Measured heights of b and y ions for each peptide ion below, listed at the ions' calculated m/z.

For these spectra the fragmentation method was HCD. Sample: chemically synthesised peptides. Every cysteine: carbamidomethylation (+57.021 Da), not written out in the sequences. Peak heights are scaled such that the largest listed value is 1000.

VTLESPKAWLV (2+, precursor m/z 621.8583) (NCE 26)
```text
118.086: 292 (y1)
201.123: 482 (b2)
231.170: 314 (y2)
563.319: 419 (b10^2+)
713.434: 442 (y6)
800.466: 635 (y7)
929.509: 580 (y8)
1012.546: 1000 (b9)
1042.593: 675 (y9)
1125.630: 229 (b10)
```

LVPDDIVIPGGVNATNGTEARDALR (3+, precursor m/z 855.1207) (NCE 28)
```text
175.119: 27 (y1)
213.160: 28 (b2)
359.240: 30 (y3)
540.266: 212 (b5)
653.350: 96 (b6)
694.847: 12 (y13^2+)
701.405: 11 (y6)
744.382: 11 (y14^2+)
752.419: 10 (b7)
772.892: 12 (y15^2+)
801.403: 32 (y16^2+)
849.930: 1000 (y17^2+)
906.472: 260 (y18^2+)
956.006: 225 (y19^2+)
1012.548: 54 (y20^2+)
1070.061: 49 (y21^2+)
1127.575: 30 (y22^2+)
1176.101: 136 (y23^2+)
```

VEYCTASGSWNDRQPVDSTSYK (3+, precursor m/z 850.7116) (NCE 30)
```text
147.113: 140 (y1)
229.118: 934 (b2)
310.176: 191 (y2)
392.182: 203 (b3)
397.208: 165 (y3)
498.256: 70 (y4)
552.212: 53 (b4)
585.288: 398 (y5)
590.801: 51 (y10^2+)
653.260: 36 (b5)
700.315: 153 (y6)
705.336: 59 (y12^2+)
798.376: 67 (y13^2+)
841.892: 190 (y14^2+)
870.403: 355 (y15^2+)
896.436: 246 (y8)
913.919: 757 (y16^2+)
949.437: 664 (y17^2+)
999.961: 1000 (y18^2+)
1079.977: 538 (y19^2+)
1161.508: 504 (y20^2+)
1180.596: 97 (y10)
1226.030: 78 (y21^2+)
```

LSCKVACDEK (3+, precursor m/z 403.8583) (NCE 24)
```text
147.113: 71 (y1)
201.123: 106 (b2)
276.155: 150 (y2)
425.210: 46 (y7^2+)
467.710: 28 (b8^2+)
505.226: 354 (y8^2+)
548.742: 1000 (y9^2+)
551.213: 50 (y4)
622.250: 141 (y5)
721.319: 138 (y6)
849.413: 77 (y7)
```

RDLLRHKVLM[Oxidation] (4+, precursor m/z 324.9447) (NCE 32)
```text
166.053: 91 (y1)
264.493: 17 (b6^3+)
267.158: 7 (y6^3+)
272.135: 1000 (b2)
279.137: 13 (y2)
307.191: 78 (b7^3+)
327.706: 185 (b5^2+)
340.214: 73 (b8^3+)
377.908: 8 (b9^3+)
385.219: 188 (b3)
396.235: 97 (b6^2+)
400.234: 7 (y6^2+)
460.283: 245 (b7^2+)
498.303: 84 (b4)
506.301: 8 (y4)
509.817: 24 (b8^2+)
654.405: 38 (b5)
```

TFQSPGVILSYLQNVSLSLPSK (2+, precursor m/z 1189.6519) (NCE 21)
```text
331.198: 1000 (y3)
377.182: 74 (b3)
444.282: 258 (y4)
464.214: 239 (b4)
531.314: 272 (y5)
644.398: 98 (y6)
717.357: 240 (b7)
731.430: 255 (y7)
830.441: 295 (b8)
943.525: 217 (b9)
944.541: 178 (y9)
958.049: 671 (y18^2+)
1001.565: 232 (y19^2+)
1065.594: 145 (y20^2+)
1072.600: 68 (y10)
1185.684: 78 (y11)
1306.704: 101 (b12)
1348.747: 124 (y12)
1435.779: 215 (y13)
1548.863: 235 (y14)
1661.947: 193 (y15)
1915.090: 100 (y18)
```

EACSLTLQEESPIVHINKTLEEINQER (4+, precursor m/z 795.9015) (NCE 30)
```text
175.119: 232 (y1)
201.087: 180 (b2)
304.162: 58 (y2)
361.118: 187 (b3)
432.220: 45 (y3)
448.150: 55 (b4)
541.953: 42 (y13^3+)
546.263: 276 (y4)
561.234: 107 (b5)
630.333: 53 (y10^2+)
645.022: 221 (y16^3+)
659.347: 349 (y5)
662.281: 108 (b6)
674.032: 105 (y17^3+)
687.355: 130 (y11^2+)
717.046: 34 (y18^3+)
743.897: 186 (y12^2+)
760.061: 97 (y19^3+)
788.390: 405 (y6)
798.405: 128 (b21^3+)
802.747: 204 (y20^3+)
812.426: 646 (y13^2+)
840.442: 156 (y21^3+)
861.960: 342 (y14^2+)
874.124: 158 (y22^3+)
904.448: 99 (b16^2+)
917.432: 470 (y7)
967.029: 1000 (y16^2+)
1010.545: 659 (y17^2+)
1030.516: 376 (y8)
1075.066: 496 (y18^2+)
1131.564: 439 (y9)
1139.587: 809 (y19^2+)
1203.617: 417 (y20^2+)
1259.659: 127 (y10)
1260.159: 123 (y21^2+)
1310.682: 95 (y22^2+)
1373.702: 205 (y11)
1486.786: 129 (y12)
```

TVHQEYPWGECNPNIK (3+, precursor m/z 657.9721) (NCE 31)
```text
147.113: 249 (y1)
201.123: 122 (b2)
260.197: 71 (y2)
298.145: 106 (b5^2+)
338.182: 236 (b3)
428.203: 150 (b7^2+)
466.241: 146 (b4)
471.293: 726 (y4)
585.336: 162 (y5)
595.283: 585 (b5)
607.785: 105 (y10^2+)
745.366: 488 (y6)
758.347: 783 (b6)
855.400: 144 (b7)
874.409: 176 (y7)
931.430: 1000 (y8)
1041.479: 81 (b8)
1098.500: 63 (b9)
1117.510: 243 (y9)
1214.562: 68 (y10)
```

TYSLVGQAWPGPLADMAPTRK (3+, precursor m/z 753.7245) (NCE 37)
```text
147.113: 113 (y1)
265.118: 278 (b2)
352.150: 191 (b3)
465.234: 20 (b4)
501.314: 194 (y4)
550.300: 163 (y10^2+)
572.352: 128 (y5)
578.811: 60 (y11^2+)
627.337: 447 (y12^2+)
703.392: 322 (y6)
720.377: 84 (y13^2+)
818.419: 221 (y7)
889.456: 258 (y8)
1002.540: 71 (y9)
1099.593: 123 (y10)
1156.614: 167 (y11)
1253.667: 1000 (y12)
1439.746: 30 (y13)
1510.783: 20 (y14)
```

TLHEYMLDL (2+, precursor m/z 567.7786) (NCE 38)
```text
132.102: 982 (y1)
215.139: 102 (b2)
247.129: 622 (y2)
352.198: 850 (b3)
481.241: 1000 (b4)
644.304: 899 (b5)
775.344: 330 (b6)
888.428: 20 (b7)
1003.455: 39 (b8)
```

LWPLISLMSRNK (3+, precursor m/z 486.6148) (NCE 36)
```text
147.113: 111 (y1)
300.171: 222 (b2)
504.289: 269 (y4)
579.837: 214 (y10^2+)
635.329: 288 (y5)
748.413: 257 (y6)
835.445: 1000 (y7)
948.530: 851 (y8)
1061.614: 213 (y9)
```

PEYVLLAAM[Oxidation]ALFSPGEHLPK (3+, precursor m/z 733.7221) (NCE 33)
```text
147.113: 513 (y1)
227.103: 910 (b2)
244.166: 765 (y2)
389.216: 258 (y7^2+)
390.166: 581 (b3)
432.732: 234 (y8^2+)
489.234: 344 (b4)
494.309: 167 (y4)
506.267: 198 (y9^2+)
602.318: 579 (b5)
680.373: 172 (y6)
707.363: 155 (y13^2+)
715.403: 705 (b6)
777.425: 1000 (y7)
786.440: 513 (b7)
799.424: 156 (y15^2+)
857.477: 410 (b8)
864.457: 896 (y8)
1004.512: 309 (b9)
1011.526: 850 (y9)
1075.549: 322 (b10)
1124.610: 327 (y10)
1195.647: 234 (y11)
```

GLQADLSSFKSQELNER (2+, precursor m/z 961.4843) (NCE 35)
```text
171.113: 372 (b2)
175.119: 302 (y1)
299.171: 685 (b3)
304.162: 97 (y2)
370.208: 180 (b4)
418.204: 211 (y3)
485.235: 267 (b5)
502.262: 68 (y8^2+)
531.289: 382 (y4)
575.796: 45 (y9^2+)
598.320: 100 (b6)
619.312: 58 (y10^2+)
660.331: 217 (y5)
662.828: 123 (y11^2+)
685.352: 43 (b7)
719.370: 222 (y12^2+)
772.384: 20 (b8)
776.884: 118 (y13^2+)
788.390: 239 (y6)
812.402: 168 (y14^2+)
875.422: 1000 (y7)
876.432: 284 (y15^2+)
919.452: 14 (b9)
932.974: 27 (y16^2+)
1003.517: 566 (y8)
1047.547: 10 (b10)
1134.579: 37 (b11)
1150.585: 447 (y9)
1237.617: 604 (y10)
1262.638: 15 (b12)
1324.649: 993 (y11)
1391.680: 10 (b13)
1437.733: 359 (y12)
1552.760: 348 (y13)
1623.797: 309 (y14)
1751.856: 21 (y15)
```